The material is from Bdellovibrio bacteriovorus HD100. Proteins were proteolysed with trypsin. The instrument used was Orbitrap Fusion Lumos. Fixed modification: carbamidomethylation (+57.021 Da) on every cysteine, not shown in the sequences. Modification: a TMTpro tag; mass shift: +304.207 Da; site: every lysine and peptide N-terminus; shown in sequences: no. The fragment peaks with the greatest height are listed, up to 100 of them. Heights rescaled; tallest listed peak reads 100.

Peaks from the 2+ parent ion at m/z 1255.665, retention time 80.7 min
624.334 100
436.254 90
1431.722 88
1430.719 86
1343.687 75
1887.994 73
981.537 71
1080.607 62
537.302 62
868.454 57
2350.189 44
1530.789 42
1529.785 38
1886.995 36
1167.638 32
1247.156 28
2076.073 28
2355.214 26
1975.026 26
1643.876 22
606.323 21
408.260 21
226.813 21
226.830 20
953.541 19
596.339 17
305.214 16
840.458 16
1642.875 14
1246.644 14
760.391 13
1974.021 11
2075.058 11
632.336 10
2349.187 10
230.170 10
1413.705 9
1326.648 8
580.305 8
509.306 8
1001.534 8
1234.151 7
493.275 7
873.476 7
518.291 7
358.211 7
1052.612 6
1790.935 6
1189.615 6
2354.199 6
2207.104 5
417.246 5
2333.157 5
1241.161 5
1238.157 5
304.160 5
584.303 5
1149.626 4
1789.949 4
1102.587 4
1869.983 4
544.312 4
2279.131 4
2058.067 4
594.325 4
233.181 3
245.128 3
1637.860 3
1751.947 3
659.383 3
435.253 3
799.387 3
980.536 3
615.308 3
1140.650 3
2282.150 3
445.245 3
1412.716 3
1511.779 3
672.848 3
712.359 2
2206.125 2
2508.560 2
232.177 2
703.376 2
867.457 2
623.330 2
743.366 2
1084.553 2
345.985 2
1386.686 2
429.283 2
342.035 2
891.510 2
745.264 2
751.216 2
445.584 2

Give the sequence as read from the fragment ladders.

With m/z 1255.665 and charge 2+, the precursor has a neutral mass of 2509.315 Da.

y series read C-terminus first; origin at water plus a proton (19.018):
y2 304.160: +285.142 = maybe E + R, or V + W; order not shown
y3 417.246: +113.086 = L/I
y4 518.291: +101.045 = T
y5 632.336: +114.045 = N
y6 760.391: +128.055 = Q
y7 873.476: +113.085 = L/I
y8 1001.534: +128.058 = Q
y9 1102.587: +101.053 = T
y10 1189.615: +87.028 = S
y11 1246.644: +57.029 = G
y12 1343.687: +97.043 = P
y13 1430.719: +87.032 = S
y14 1529.785: +99.066 = V
y15 1642.875: +113.090 = L/I
y16 1789.949: +147.074 = F
y17 1886.995: +97.046 = P
y18 1974.021: +87.026 = S
y19 2075.058: +101.037 = T
Subtracting the last y ion from MH+: 435.26 = M with the terminal +304.21

We read the b series from the N-terminus, starting from a proton (1.007):
b1 436.254: +435.247 = M with the terminal +304.21
b2 537.302: +101.048 = T
b3 624.334: +87.032 = S
b5 868.454: +244.120 = maybe F + P, or L/I + M; order not shown
b6 981.537: +113.083 = L/I
b7 1080.607: +99.070 = V
b8 1167.638: +87.031 = S
b? 1637.860: +470.222 = a gap that this step does not resolve

These singly charged ions give only part of the sequence: MTSPFLVSPGSTQLQNTL(285.142 Da). Mass does not tell L from I, so L stands for either.

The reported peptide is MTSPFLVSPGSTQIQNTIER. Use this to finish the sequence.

285.142: ER, 285.144 by calculation
Whole peptide: calculated 2509.317 Da, measured 2509.315.

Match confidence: 0.99
Assigned peaks: 245.128 = int(PF) | 304.160 = y2 | 305.214 = cleaved tag | 358.211 = int(PFL) | 408.260 = a1 | 417.246 = y3 | 436.254 = b1 | 445.245 = int(SPFL) | 509.306 = a2 | 518.291 = y4 | 537.302 = b2 | 544.312 = int(PFLVS) | 584.303 = int(PGSTQI) | 596.339 = a3 | 606.323 = b3-H2O | 615.308 = y5-NH3 | 624.334 = b3 | 632.336 = y5 | 703.376 = b4-H2O | 743.366 = y6-NH3 | 760.391 = y6 | 840.458 = a5 | 868.454 = b5 | 873.476 = y7 | 953.541 = a6 | 981.537 = b6 | 1001.534 = y8 | 1052.612 = a7 | 1080.607 = b7 | 1102.587 = y9 | 1149.626 = b8-H2O | 1167.638 = b8 | 1189.615 = y10 | 1246.644 = y11 | 1247.156 = precursor-NH3^2 | 1343.687 = y12 | 1412.716 = y13-H2O | 1413.705 = y13-NH3 | 1430.719 = y13 | 1431.722 = y13 13C | 1511.779 = y14-H2O | 1529.785 = y14 | 1530.789 = y14 13C | 1637.860 = b13 | 1642.875 = y15 | 1643.876 = y15 13C | 1789.949 = y16 | 1869.983 = y17-NH3 | 1886.995 = y17 | 1887.994 = y17 13C | 1974.021 = y18 | 1975.026 = b16-H2O | 2058.067 = y19-NH3 | 2075.058 = y19 | 2076.073 = b17-H2O